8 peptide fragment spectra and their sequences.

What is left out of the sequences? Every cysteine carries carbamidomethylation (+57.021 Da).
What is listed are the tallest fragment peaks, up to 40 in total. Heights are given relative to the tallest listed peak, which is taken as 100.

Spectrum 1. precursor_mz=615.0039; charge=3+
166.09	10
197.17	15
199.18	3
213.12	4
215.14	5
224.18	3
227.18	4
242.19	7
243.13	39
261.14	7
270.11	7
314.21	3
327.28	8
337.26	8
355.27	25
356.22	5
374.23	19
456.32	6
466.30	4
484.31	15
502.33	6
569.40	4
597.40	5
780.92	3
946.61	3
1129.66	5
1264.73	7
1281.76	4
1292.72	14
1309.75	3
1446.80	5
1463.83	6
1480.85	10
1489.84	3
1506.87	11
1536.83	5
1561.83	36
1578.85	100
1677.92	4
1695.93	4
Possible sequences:
- LLRRPPGREAYPGDVF | 0.90
Modified residues: none
Theoretical neutral mass: 1841.9901 Da
Precursor error: -0.1 ppm
Intensity explained: 48%
Protein's organism: Caenorhabditis elegans
Annotation: 166.09 [y(1)+], 199.18 [a(2)+], 227.18 [b(2)+], 270.11 [int. PGD], 780.92 [b(14)-H2O++], 946.61 [b(8)+], 1129.66 [b(10)-NH3+], 1281.76 [a(11)+], 1292.72 [b(11)-NH3+], 1309.75 [b(11)+], 1446.80 [b(13)-NH3+], 1463.83 [b(13)+], 1561.83 [b(14)-NH3+], 1578.85 [b(14)+], 1677.92 [b(15)+]

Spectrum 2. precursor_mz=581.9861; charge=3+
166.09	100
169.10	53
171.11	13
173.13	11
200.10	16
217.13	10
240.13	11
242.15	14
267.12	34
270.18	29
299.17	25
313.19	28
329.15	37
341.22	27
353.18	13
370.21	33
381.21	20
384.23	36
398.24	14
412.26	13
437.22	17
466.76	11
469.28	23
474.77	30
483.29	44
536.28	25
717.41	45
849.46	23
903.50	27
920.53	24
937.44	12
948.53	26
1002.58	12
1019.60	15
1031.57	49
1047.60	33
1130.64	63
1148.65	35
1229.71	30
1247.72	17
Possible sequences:
- LGHEVKNAVVTVPAYF | 0.99
Modified residues: none
Theoretical neutral mass: 1742.9356 Da
Precursor error: +0.5 ppm
Intensity explained: 55%
Protein's organism: Caenorhabditis elegans
Annotation: 166.09 [y(1)+], 169.10 [int. PA], 171.11 [b(2)+], 270.18 [int. AVV], 329.15 [y(2)+], 384.23 [int. NAVV], 437.22 [b(4)+], 474.77 [b(9)++], 536.28 [b(5)+], 849.46 [b(8)+], 920.53 [a(9)+], 948.53 [b(9)+], 1019.60 [a(10)+], 1047.60 [b(10)+], 1130.64 [b(11)-H2O+], 1148.65 [b(11)+], 1229.71 [b(12)-H2O+], 1247.72 [b(12)+]

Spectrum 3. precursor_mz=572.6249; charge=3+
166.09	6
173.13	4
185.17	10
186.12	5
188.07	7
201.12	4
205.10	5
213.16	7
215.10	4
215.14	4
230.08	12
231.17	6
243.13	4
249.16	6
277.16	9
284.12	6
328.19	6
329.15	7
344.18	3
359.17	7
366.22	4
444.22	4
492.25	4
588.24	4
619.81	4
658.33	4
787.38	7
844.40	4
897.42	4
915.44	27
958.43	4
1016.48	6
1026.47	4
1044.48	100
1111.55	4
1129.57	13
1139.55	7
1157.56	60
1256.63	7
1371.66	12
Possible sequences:
- AKGHYTEGAELVDNVL | 0.99
Modified residues: none
Theoretical neutral mass: 1714.8526 Da
Precursor error: +0.1 ppm
Intensity explained: 78%
Annotation: 186.12 [int. KG], 213.16 [y(2)-H2O+], 215.10 [int. VD], 215.14 [int. EL-CO], 230.08 [int. DN], 231.17 [y(2)+], 243.13 [int. EL], 328.19 [y(3)-NH3+], 329.15 [int. VDN], 619.81 [b(12)-H2O++], 658.33 [b(6)+], 787.38 [b(7)+], 844.40 [b(8)+], 897.42 [b(9)-H2O+], 915.44 [b(9)+], 1016.48 [a(10)+], 1026.47 [b(10)-H2O+], 1044.48 [b(10)+], 1129.57 [a(11)+], 1139.55 [b(11)-H2O+], 1157.56 [b(11)+], 1256.63 [b(12)+], 1371.66 [b(13)+]

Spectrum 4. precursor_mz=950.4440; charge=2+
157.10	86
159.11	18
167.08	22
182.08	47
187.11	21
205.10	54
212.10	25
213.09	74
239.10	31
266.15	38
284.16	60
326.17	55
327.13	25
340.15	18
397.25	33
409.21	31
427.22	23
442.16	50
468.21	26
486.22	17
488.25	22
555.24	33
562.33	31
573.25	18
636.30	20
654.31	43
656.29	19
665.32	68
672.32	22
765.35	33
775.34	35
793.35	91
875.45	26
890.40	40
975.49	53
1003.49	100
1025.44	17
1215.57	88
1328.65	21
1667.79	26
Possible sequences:
- TMPNDDITHPIPDLTGY | 0.90
Modified residues: none
Theoretical neutral mass: 1898.8720 Da
Precursor error: +0.7 ppm
Intensity explained: 18%
Protein's organism: Caenorhabditis elegans
Annotation: 182.08 [y(1)+], 205.10 [a(2)+], 239.10 [y(2)+], 340.15 [y(3)+], 665.32 [y(6)+], 875.45 [y(8)+], 1025.44 [b(9)+], 1667.79 [y(15)+]

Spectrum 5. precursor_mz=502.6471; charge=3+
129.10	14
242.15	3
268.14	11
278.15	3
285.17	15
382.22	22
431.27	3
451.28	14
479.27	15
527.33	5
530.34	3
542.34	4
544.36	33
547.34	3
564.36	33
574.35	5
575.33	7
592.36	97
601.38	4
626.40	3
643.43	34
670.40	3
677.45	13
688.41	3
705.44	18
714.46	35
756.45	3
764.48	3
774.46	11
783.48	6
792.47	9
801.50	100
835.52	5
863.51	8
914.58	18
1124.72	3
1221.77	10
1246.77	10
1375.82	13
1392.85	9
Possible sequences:
- QRPPLISAVKRQL | 0.98
Modified residues: none
Theoretical neutral mass: 1504.9202 Da
Precursor error: -0.5 ppm
Intensity explained: 90%
Protein's organism: Caenorhabditis elegans
Annotation: 242.15 [y(2)-H2O+], 268.14 [b(2)-NH3+], 285.17 [b(2)+], 382.22 [b(3)+], 451.28 [a(4)+], 479.27 [b(4)+], 527.33 [y(4)-NH3+], 544.36 [y(4)+], 564.36 [a(5)+], 574.35 [b(5)-H2O+], 575.33 [b(5)-NH3+], 592.36 [b(5)+], 626.40 [y(5)-NH3+], 643.43 [y(5)+], 677.45 [a(6)+], 688.41 [b(6)-NH3+], 705.44 [b(6)+], 714.46 [y(6)+], 764.48 [a(7)+], 774.46 [b(7)-H2O+], 783.48 [y(7)-H2O+], 792.47 [b(7)+], 801.50 [y(7)+], 835.52 [a(8)+], 863.51 [b(8)+], 914.58 [y(8)+], 1124.72 [y(10)+], 1221.77 [y(11)+], 1246.77 [b(11)+]

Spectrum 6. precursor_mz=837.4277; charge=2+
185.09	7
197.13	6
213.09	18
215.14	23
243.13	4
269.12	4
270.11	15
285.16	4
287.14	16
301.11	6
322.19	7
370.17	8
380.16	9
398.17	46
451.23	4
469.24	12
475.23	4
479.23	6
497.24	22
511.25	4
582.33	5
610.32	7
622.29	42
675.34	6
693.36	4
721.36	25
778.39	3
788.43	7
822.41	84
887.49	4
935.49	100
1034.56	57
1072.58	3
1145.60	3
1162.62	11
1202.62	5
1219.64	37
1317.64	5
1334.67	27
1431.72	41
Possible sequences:
- ELPDGQVITVGNERF | 0.99
Modified residues: none
Theoretical neutral mass: 1672.8420 Da
Precursor error: -0.7 ppm
Intensity explained: 86%
Annotation: 185.09 [int. PD-CO], 213.09 [int. PD], 215.14 [a(2)+], 243.13 [b(2)+], 270.11 [int. PDG], 285.16 [int. GQV], 301.11 [int. DGQ], 322.19 [y(2)+], 398.17 [int. PDGQ], 451.23 [y(3)+], 497.24 [int. PDGQV], 610.32 [y(11)++], 622.29 [y(5)+], 721.36 [y(6)+], 822.41 [y(7)+], 935.49 [y(8)+], 1034.56 [y(9)+], 1145.60 [y(10)-NH3+], 1162.62 [y(10)+], 1202.62 [y(11)-NH3+], 1219.64 [y(11)+], 1317.64 [y(12)-NH3+], 1334.67 [y(12)+], 1431.72 [y(13)+]

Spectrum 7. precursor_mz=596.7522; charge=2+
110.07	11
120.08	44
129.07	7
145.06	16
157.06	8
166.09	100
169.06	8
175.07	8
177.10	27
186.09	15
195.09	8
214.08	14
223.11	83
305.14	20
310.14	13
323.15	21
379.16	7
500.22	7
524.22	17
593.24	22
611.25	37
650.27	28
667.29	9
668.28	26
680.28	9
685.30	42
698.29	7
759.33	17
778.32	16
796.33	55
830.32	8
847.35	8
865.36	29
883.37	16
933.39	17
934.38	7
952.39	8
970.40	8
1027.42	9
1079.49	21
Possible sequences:
- GQHGSGSGQSSGF | 0.99
Modified residues: none
Theoretical neutral mass: 1191.4905 Da
Precursor error: -0.5 ppm
Intensity explained: 76%
Protein's organism: Homo sapiens
Annotation: 110.07 [immonium H], 120.08 [immonium F], 145.06 [int. GS], 157.06 [int. SS-H2O], 166.09 [y(1)+], 169.06 [b(2)-NH3+], 175.07 [int. SS], 186.09 [b(2)+], 195.09 [int. HG], 223.11 [y(2)+], 305.14 [b(3)-H2O+], 310.14 [y(3)+], 323.15 [b(3)+], 379.16 [y(4)-H2O+], 524.22 [b(6)+], 593.24 [b(7)-H2O+], 611.25 [b(7)+], 650.27 [b(8)-H2O+], 668.28 [b(8)+], 778.32 [b(9)-H2O+], 796.33 [b(9)+], 865.36 [b(10)-H2O+], 883.37 [b(10)+], 952.39 [b(11)-H2O+], 970.40 [b(11)+], 1027.42 [b(12)+]

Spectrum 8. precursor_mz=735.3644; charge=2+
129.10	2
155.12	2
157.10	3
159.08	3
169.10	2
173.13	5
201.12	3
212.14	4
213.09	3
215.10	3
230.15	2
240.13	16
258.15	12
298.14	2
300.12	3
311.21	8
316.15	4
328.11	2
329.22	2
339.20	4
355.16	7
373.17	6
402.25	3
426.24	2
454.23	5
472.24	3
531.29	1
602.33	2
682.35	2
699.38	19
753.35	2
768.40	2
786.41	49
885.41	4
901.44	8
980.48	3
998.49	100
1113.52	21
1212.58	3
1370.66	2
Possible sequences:
- VGTVDPDSPAERGGL | 0.99
Modified residues: none
Theoretical neutral mass: 1468.7158 Da
Precursor error: -1.0 ppm
Intensity explained: 90%
Protein's organism: Caenorhabditis elegans
Annotation: 129.10 [a(2)+], 157.10 [b(2)+], 159.08 [int. GT], 169.10 [int. PA], 173.13 [int. TV-CO], 201.12 [int. TV], 213.09 [int. DP], 215.10 [int. VD], 230.15 [a(3)+], 240.13 [b(3)-H2O+], 258.15 [b(3)+], 298.14 [int. PAE], 300.12 [int. PDS], 316.15 [int. TVD], 328.11 [int. DPD], 339.20 [b(4)-H2O+], 373.17 [int. GTVD], 402.25 [y(4)+], 454.23 [b(5)-H2O+], 472.24 [b(5)+], 531.29 [y(5)+], 602.33 [y(6)+], 682.35 [y(7)-NH3+], 699.38 [y(7)+], 768.40 [y(8)-H2O+], 786.41 [y(8)+], 901.44 [y(9)+], 980.48 [y(10)-H2O+], 998.49 [y(10)+], 1113.52 [y(11)+], 1212.58 [y(12)+], 1370.66 [y(14)+]

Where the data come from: Organism of origin: Caenorhabditis elegans. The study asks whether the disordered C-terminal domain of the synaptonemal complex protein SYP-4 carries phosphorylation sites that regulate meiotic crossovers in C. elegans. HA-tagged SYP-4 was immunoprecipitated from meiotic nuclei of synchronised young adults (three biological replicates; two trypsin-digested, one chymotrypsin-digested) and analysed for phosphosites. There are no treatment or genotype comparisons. The sample was digested using chymotrypsin.